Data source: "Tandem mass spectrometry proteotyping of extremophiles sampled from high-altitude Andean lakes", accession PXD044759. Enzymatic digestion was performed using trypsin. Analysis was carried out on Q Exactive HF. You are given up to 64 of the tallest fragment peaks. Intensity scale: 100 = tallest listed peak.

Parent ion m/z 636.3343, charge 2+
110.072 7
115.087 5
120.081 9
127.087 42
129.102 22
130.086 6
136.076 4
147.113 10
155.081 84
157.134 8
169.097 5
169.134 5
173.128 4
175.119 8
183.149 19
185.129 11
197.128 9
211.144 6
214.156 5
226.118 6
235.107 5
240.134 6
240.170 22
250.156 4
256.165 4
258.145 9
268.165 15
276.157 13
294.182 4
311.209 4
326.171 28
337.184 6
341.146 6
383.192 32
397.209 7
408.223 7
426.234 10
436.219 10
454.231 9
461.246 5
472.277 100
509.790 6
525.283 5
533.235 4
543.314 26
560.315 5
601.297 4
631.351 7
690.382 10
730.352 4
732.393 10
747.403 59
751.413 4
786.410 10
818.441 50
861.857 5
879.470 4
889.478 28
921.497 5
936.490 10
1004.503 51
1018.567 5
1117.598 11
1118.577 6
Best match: GPIDAAGFAPVEK
Estimated probability: 99%
Formula: C58H90N14O18
Calculated mass: 1270.6558 Da
Cleavages seen: 10 of 12
Order taken from the database: G1-P2, P10-V11
Annotated peaks:
110.072 7 [?]
115.087 5 [?]
120.081 9 [imm. F]
127.087 42 [a(2)]
129.102 22 [y(1)-H2O]
130.086 6 [y(1)-NH3]
136.076 4 [?]
147.113 10 [y(1)]
155.081 84 [b(2)]
157.134 8 [?]
169.097 5 [internal AP]
169.134 5 [internal PV-CO]
173.128 4 [?]
175.119 8 [?]
183.149 19 [internal PI-CO]
185.129 11 [?]
197.128 9 [internal PV]
211.144 6 [internal PI]
214.156 5 [?]
226.118 6 [?]
235.107 5 [?]
240.134 6 [?]
240.170 22 [a(3)]
250.156 4 [b(3)-H2O]
256.165 4 [?]
258.145 9 [y(2)-H2O]
268.165 15 [b(3)]
276.157 13 [y(2)]
294.182 4 [?]
311.209 4 [?]
326.171 28 [internal PID]
337.184 6 [y(6)-NH3++]
341.146 6 [?]
383.192 32 [b(4)]
397.209 7 [internal PIDA]
408.223 7 [?]
426.234 10 [a(5)]
436.219 10 [b(5)-H2O]
454.231 9 [b(5)]
461.246 5 [?]
472.277 100 [y(4)]
509.790 6 [?]
525.283 5 [?]
533.235 4 [?]
543.314 26 [y(5)]
560.315 5 [?]
601.297 4 [?]
631.351 7 [?]
690.382 10 [y(6)]
730.352 4 [?]
732.393 10 [?]
747.403 59 [y(7)]
751.413 4 [?]
786.410 10 [?]
818.441 50 [y(8)]
861.857 5 [?]
879.470 4 [?]
889.478 28 [y(9)]
921.497 5 [?]
936.490 10 [?]
1004.503 51 [y(10)]
1018.567 5 [?]
1117.598 11 [y(11)]
1118.577 6 [?]